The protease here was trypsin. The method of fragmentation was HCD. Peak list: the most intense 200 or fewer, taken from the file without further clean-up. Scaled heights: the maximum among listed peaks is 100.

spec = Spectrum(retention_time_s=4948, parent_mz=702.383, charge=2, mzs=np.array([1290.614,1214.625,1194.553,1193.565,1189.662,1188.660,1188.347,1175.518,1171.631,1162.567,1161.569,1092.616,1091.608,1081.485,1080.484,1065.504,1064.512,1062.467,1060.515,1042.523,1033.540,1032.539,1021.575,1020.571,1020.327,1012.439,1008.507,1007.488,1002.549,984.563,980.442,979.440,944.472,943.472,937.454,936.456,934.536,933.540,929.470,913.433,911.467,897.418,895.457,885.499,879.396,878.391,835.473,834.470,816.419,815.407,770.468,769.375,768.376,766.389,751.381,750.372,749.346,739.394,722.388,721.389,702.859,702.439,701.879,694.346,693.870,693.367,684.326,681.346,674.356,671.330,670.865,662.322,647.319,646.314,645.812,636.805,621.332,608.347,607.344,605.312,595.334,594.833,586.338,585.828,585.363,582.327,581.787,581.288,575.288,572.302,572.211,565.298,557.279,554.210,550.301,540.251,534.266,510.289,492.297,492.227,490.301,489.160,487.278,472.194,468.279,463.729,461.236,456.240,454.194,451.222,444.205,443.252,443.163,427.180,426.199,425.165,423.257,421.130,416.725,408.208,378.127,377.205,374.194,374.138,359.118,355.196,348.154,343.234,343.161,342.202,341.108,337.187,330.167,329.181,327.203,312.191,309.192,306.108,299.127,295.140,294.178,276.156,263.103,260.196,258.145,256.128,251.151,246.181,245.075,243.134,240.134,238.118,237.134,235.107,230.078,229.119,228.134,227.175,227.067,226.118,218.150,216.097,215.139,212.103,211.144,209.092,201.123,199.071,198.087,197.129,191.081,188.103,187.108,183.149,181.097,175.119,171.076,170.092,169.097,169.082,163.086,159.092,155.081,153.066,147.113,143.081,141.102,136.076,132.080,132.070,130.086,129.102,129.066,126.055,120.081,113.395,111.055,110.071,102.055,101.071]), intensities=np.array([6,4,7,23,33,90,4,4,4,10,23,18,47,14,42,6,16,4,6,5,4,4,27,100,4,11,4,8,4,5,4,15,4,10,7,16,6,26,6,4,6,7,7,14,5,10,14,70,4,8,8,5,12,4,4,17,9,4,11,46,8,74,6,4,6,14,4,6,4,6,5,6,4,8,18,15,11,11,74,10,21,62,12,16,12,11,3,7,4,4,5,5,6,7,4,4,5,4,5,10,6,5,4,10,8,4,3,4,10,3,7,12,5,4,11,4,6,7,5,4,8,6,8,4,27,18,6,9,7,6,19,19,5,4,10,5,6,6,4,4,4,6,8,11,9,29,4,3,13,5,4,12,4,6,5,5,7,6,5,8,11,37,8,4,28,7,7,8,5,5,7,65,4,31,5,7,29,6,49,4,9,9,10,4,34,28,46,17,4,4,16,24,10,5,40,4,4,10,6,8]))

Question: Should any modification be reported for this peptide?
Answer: None to report.

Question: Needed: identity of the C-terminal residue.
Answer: It is lysine (K).

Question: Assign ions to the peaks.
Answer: 147.11 y1 +K, 260.20 y2 +L, 423.26 y3 +Y, 510.29 y4 +S, 607.34 y5 +P, 721.39 y6 +N, 834.47 y7 +L, 933.54 y8 +V, 1020.57 y9 +S, 1091.61 y10 +A, 1188.66 y11 +P, 594.83 y11^2, 216.10 b2 +NT, 129.10 y1-H2O, 130.09 y1-NH3, 1171.63 y11-NH3, 585.83 y11-H2O^2, 198.09 b2-H2O, 199.07 b2-NH3, 295.14 b3-H2O, 454.19 b5-NH3, 188.10 a2, 693.37 precursor-H2O^2, 141.10 internal-PA-CO, 169.10 internal-PA, 187.11 internal-SV, 212.10 internal-NP, 228.13 internal-LN, 238.12 internal-PAS-H2O, 240.13 internal-ASV-H2O, 256.13 internal-PAS, 258.15 internal-ASV, 327.20 internal-VLN, 348.15 internal-PSY, 355.20 internal-PASV, 461.24 internal-PSYL, 468.28 internal-PASVL, 582.33 internal-PASVLN, 136.08 immonium Y, 595.33 y11^2 M+1, 608.35 y5 M+1, 693.87 precursor-H2O^2 M+1, 722.39 y6 M+1, 835.47 y7 M+1, 934.54 y8 M+1, 1021.58 y9 M+1, 1092.62 y10 M+1, 1189.66 y11 M+1

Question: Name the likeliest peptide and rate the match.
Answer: NTPASVLNPSYLK
Assignment confidence: confident
Runners-up: none close

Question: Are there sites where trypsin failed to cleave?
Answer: The peptide contains none.

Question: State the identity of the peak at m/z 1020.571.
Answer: m/z 1020.571: y9, the last 9 residues (SVLNPSYLK), charge 1+.

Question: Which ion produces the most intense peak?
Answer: m/z 1020.571 corresponds to y9, i.e. the last 9 residues (SVLNPSYLK), charge 1+.

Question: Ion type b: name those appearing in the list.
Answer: b2.